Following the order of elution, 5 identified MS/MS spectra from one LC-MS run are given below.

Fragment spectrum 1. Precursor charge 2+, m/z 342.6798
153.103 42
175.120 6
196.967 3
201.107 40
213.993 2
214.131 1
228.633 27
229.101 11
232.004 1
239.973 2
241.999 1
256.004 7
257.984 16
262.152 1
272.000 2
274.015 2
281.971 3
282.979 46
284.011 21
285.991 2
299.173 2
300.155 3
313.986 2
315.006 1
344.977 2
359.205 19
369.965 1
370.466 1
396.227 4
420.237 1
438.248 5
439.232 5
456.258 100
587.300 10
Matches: {"PMPPSR": "99%"}
PTMs: none; Measured neutral mass: 683.345 Da
Identified fragments: {"y1": 175.120, "a2": 201.107, "y4²⁺": 228.633, "b2": 229.101, "y2": 262.152, "y3": 359.205, "y4-H2O": 438.248, "y4-NH3": 439.232, "y4": 456.258, "y5": 587.300}

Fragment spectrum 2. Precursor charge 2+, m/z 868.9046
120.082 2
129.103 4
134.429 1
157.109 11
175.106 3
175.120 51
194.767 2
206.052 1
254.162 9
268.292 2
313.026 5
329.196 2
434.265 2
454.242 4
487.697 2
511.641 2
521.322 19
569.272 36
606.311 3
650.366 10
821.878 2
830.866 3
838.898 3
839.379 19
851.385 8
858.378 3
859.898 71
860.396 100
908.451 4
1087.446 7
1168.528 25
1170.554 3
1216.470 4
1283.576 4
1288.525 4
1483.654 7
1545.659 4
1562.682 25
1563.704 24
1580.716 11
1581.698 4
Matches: {"RPAEDMEEEQ[Deamidated]AFKR": "99%"}
PTMs: deamidation on Q10; Measured neutral mass: 1735.795 Da
Identified fragments: {"imm. F": 120.082, "y1-H2O": 157.109, "y1": 175.120, "b2": 254.162, "b4": 454.242, "y4": 521.322, "b5": 569.272, "y5": 650.366, "precursor-H2O²⁺": 859.898, "precursor-NH3²⁺": 860.396, "y7": 908.451, "b9": 1087.446, "y9": 1168.528, "b10": 1216.470, "y10": 1283.576, "y12": 1483.654, "b13-NH3": 1545.659, "b13": 1562.682, "y13": 1580.716}

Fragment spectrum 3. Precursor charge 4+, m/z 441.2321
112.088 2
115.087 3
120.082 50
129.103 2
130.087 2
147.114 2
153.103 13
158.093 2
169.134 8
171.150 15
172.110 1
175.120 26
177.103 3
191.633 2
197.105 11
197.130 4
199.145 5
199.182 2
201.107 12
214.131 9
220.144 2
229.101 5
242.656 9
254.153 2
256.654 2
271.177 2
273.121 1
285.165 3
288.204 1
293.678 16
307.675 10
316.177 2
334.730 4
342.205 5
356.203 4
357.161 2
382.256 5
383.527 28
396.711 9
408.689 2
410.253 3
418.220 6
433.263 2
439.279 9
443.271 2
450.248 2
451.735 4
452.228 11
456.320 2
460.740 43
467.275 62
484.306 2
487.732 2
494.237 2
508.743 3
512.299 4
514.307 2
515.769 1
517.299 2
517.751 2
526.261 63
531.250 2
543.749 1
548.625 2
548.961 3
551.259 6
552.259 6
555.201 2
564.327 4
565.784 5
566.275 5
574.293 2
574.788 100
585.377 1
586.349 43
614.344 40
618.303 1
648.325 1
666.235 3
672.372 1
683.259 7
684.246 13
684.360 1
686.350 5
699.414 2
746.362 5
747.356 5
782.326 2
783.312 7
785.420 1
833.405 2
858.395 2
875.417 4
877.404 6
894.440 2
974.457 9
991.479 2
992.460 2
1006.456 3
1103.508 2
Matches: {"GRPVGFPMRGRGGFDR": "90%"}
PTMs: none; Measured neutral mass: 1760.899 Da
Identified fragments: {"imm. R-NH3": 112.088, "imm. F": 120.082, "y1-NH3": 158.093, "int(PV-CO)": 169.134, "y1": 175.120, "b2-NH3": 197.105, "int(PV)": 197.130, "int(PM-CO)": 201.107, "b2": 214.131, "int(PM)": 229.101, "int(PVG)": 254.153, "y2-NH3": 273.121, "b6²⁺": 307.675, "b7²⁺": 356.203, "a4": 382.256, "y10³⁺": 383.527, "b4": 410.253, "int(RGGF)": 418.220, "a5": 439.279, "b5-NH3": 450.248, "y8-H2O²⁺": 451.735, "y8-NH3²⁺": 452.228, "y8²⁺": 460.740, "b5": 467.275, "y4": 494.237, "y9-NH3²⁺": 517.751, "y9²⁺": 526.261, "y5": 551.259, "y10-H2O²⁺": 565.784, "y10-NH3²⁺": 566.275, "y10²⁺": 574.788, "a6": 586.349, "b6": 614.344, "y11²⁺": 648.325, "y7-NH3": 747.356}

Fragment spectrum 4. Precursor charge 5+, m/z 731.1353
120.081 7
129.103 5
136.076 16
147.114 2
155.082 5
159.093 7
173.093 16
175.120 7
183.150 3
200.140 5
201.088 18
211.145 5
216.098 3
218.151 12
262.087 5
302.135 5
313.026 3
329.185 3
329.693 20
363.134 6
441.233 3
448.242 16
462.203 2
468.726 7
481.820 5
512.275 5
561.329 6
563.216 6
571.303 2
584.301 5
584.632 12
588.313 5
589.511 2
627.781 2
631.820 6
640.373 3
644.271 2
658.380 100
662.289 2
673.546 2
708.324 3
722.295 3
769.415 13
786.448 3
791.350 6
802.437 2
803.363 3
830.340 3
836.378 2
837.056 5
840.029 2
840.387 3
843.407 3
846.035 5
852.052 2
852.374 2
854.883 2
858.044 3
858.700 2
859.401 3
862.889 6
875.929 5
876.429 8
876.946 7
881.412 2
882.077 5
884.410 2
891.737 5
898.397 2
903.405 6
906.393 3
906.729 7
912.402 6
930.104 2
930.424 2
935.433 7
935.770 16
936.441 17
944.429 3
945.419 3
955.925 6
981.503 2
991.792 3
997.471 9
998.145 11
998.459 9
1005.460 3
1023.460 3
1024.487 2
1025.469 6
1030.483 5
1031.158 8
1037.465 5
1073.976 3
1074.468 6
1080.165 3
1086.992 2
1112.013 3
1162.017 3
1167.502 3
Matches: {"AETNM[Oxidation]VWYDWMRPSHAQLHSDYMQPLTEAK": "90%"}
PTMs: oxidation on M5; Measured neutral mass: 3650.640 Da
Identified fragments: {"y1-H2O": 129.103, "imm. Y": 136.076, "y1": 147.114, "imm. W": 159.093, "a2": 173.093, "int(PL-CO)": 183.150, "y2-H2O": 200.140, "b2": 201.088, "int(PL)": 211.145, "int(TN)": 216.098, "y2": 218.151, "int(NM[Oxidation])": 262.087, "b3": 302.135, "y3-H2O": 329.185, "y6²⁺": 329.693, "int(TNM[Oxidation])": 363.134, "y4": 448.242, "int(TNM[Oxidation]V)": 462.203, "int(PLTEA)": 512.275, "y5": 561.329, "b5": 563.216, "y6-H2O": 640.373, "b6-H2O": 644.271, "y6": 658.380, "b6": 662.289, "y7-NH3": 769.415, "y7": 786.448, "b21³⁺": 858.044, "b22³⁺": 912.402, "y23³⁺": 935.433, "y23³⁺ iso1": 935.770, "y24³⁺": 997.471, "y25³⁺": 1030.483}

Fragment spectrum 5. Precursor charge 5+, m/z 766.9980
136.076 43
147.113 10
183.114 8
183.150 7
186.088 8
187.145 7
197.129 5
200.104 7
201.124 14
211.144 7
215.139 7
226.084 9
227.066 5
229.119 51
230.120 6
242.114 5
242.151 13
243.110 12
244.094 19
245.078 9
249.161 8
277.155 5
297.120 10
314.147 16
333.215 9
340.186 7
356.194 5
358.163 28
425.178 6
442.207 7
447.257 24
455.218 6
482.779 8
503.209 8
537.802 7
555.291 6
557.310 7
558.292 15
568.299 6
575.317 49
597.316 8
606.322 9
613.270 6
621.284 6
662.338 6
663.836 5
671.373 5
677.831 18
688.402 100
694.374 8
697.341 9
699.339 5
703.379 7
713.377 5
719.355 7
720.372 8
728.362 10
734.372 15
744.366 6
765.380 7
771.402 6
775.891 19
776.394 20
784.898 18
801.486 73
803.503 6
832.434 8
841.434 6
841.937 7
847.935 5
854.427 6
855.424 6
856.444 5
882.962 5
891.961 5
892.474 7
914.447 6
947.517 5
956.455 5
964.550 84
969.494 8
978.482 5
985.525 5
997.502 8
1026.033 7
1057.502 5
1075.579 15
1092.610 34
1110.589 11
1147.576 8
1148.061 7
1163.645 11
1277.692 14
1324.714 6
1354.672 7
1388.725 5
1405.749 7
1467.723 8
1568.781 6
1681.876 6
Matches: {"IDEPLEGSEDRIITITGTQDQIQNAQYLLQNSVK isolated at M+1": "85%"}
PTMs: none; Measured neutral mass: 3829.954 Da (M+1 peak)
Identified fragments: {"imm. Y": 136.076, "y1": 147.113, "int(PL-CO)": 183.150, "int(NA)": 186.088, "int(IT-CO)": 187.145, "int(IT-H2O)": 197.129, "int(AQ)": 200.104, "a2": 201.124, "int(PL)": 211.144, "int(IT)": 215.139, "int(DE-H2O)": 227.066, "b2": 229.119, "int(QI)": 242.151, "int(QN)": 243.110, "int(QD)": 244.094, "int(DE)": 245.078, "int(YL-CO)": 249.161, "int(YL)": 277.155, "int(QNA)": 314.147, "y3": 333.215, "int(EPL)": 340.186, "int(IQN)": 356.194, "b3": 358.163, "int(QNAQ)": 442.207, "y4": 447.257, "b4": 455.218, "y8²⁺": 482.779, "y9-H2O²⁺": 537.802, "y5-H2O": 557.310, "y5-NH3": 558.292, "b5": 568.299, "y5": 575.317, "b11²⁺": 621.284, "y6-NH3": 671.373, "b12²⁺": 677.831, "y6": 688.402, "y12-H2O²⁺": 694.374, "b6": 697.341, "y12²⁺": 703.379, "b13²⁺": 734.372, "b14-H2O²⁺": 775.891, "b14-H2O²⁺ iso1": 776.394, "b14²⁺": 784.898, "y7": 801.486, "b15-H2O²⁺": 832.434, "b15²⁺": 841.434, "b15²⁺ iso1": 841.937, "b16-H2O²⁺": 882.962, "b16²⁺": 891.961, "y8-NH3": 947.517, "y8": 964.550, "y9-NH3": 1075.579, "y9": 1092.610, "b21-H2O²⁺": 1147.576, "b21-NH3²⁺": 1148.061, "y10": 1163.645, "y11": 1277.692, "y12-NH3": 1388.725, "y12": 1405.749, "b14": 1568.781, "b15": 1681.876}

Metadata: Sample origin: Homo sapiens. The sample was digested using trypsin. Tandem mass spectra were obtained by HCD.